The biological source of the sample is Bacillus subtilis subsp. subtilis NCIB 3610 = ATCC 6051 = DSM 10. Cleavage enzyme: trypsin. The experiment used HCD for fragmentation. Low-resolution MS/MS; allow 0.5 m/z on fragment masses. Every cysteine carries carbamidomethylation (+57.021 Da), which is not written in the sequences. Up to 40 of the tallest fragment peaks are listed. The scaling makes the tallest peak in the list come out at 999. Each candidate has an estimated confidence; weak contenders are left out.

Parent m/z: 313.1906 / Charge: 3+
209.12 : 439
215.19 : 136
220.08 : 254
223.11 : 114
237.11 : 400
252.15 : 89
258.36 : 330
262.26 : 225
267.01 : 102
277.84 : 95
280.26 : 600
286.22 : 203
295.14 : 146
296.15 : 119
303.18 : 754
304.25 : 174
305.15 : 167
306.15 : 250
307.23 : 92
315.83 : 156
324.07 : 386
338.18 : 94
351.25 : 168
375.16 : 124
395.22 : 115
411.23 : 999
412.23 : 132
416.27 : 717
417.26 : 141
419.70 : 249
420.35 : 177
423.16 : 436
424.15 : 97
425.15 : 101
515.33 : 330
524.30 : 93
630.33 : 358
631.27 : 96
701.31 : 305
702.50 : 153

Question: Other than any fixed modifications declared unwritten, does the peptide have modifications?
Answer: None to report.

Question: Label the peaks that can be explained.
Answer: 303.18 y(2) +KR, 416.27 y(3) +L, 515.33 y(4) +V, 258.36 y(4) 2+, 630.33 y(5) +D, 315.83 y(5) 2+, 701.31 y(6) +A, 351.25 y(6) 2+, 419.70 y(7) 2+ +H, 237.11 b(2) +VH, 423.16 b(4) +AD, 209.12 a(2), 280.26 y(7) 3+ or a(3), 417.26 y(3) M+1, 424.15 b(4) M+1, 631.27 y(5) M+1, 702.50 y(6) M+1

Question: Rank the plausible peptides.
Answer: VHADVLKR, probability 99%